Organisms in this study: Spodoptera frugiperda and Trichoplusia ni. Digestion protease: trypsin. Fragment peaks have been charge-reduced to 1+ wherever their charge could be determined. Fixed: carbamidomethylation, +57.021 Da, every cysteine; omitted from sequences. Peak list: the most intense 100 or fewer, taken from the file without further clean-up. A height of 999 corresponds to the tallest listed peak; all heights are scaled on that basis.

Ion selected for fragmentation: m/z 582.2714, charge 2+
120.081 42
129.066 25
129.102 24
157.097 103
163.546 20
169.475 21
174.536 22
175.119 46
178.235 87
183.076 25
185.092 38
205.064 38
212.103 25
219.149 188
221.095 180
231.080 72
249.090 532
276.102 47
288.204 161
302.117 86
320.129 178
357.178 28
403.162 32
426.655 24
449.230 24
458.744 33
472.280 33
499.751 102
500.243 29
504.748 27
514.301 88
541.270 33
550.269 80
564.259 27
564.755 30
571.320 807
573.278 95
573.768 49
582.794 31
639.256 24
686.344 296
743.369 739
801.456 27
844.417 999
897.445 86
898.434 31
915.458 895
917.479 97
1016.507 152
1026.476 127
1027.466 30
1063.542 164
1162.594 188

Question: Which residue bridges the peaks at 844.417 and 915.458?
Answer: Subtraction gives 71.041, which matches the residue mass of alanine (A) (71.037).

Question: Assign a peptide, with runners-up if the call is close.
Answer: M(+15.99)TATGN(+0.98)GPELR [high]

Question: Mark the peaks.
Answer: 844.417 y8, 915.458 y9, 571.320 y5, 743.369 y7, 249.090 b2, 686.344 y6, 221.095 a2, 320.129 b3, 288.204 y2, 1016.507 y10, 499.751 y10-H2O 2+, 514.301 y4, 302.117 b3-H2O, 897.445 y9-H2O, 231.080 b2-H2O, 175.119 y1, 185.092 b2-CH4SO, 403.162 b4-H2O, 898.434 y9-NH3, 500.243 y10-NH3 2+, 357.178 b4-CH4SO, 449.230 y9-H2O 2+

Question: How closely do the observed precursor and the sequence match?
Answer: That is an error of -0.5 ppm, since the calculated m/z is 582.2717.